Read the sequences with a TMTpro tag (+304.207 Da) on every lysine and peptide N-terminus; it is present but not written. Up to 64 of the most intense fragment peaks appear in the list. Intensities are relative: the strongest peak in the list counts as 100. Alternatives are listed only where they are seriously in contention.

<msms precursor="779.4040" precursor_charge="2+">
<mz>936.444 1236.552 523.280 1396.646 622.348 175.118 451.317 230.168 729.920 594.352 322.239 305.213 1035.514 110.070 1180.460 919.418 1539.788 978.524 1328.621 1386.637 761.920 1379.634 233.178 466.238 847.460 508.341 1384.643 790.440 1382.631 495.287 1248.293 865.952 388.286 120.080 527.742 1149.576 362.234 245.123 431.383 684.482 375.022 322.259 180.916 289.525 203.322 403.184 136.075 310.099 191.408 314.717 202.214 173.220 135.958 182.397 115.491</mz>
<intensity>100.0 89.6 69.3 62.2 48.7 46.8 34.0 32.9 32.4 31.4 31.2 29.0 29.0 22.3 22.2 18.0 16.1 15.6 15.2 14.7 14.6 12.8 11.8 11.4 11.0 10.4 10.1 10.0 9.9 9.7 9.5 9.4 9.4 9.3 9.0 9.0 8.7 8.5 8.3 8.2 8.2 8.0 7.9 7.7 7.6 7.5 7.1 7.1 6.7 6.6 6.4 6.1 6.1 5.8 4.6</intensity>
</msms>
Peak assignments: {"y1": 175.118, "y4": 466.238, "y10": 936.444, "y11": 1035.514, "b1": 523.280, "b2": 622.348, "b4": 790.440, "b5": 847.460, "b9": 1149.576, "y2-NH3": 245.123, "y10-NH3": 919.418, "a1": 495.287, "a2": 594.352, "F immonium": 120.080, "tag ion": 305.213}
Possible peptides:
1) W[Dioxidation]VPAGGSTGFSR - 90%
Mods: dioxidation on W1; Molecular formula: C63[13C]7H105N17[15N]2O21; Calculated monoisotopic mass: 1556.7908 Da; Precursor error: +1.7 ppm; Intensity explained: 41%; Bonds covered: 7 of 11; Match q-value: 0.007; Observed mass: 1556.793 Da

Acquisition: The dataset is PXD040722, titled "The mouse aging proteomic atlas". This one is from Mus musculus. Tissue pulverised in liquid nitrogen; whole-tissue lysate in Laemmli buffer or low-soluble fraction after SDS/water washes; S-Trap trypsin digestion, TMT16plex labelling, high-pH RP fractionation; nano-LC C18 on Orbitrap Fusion Lumos, positive DDA. Sample conditions: strain: C57BL/6J; genotype: wild type; mixed in run: ages 6, 15, 24 and 30 months. Protein cleavage by trypsin. Measured on Orbitrap Fusion Lumos.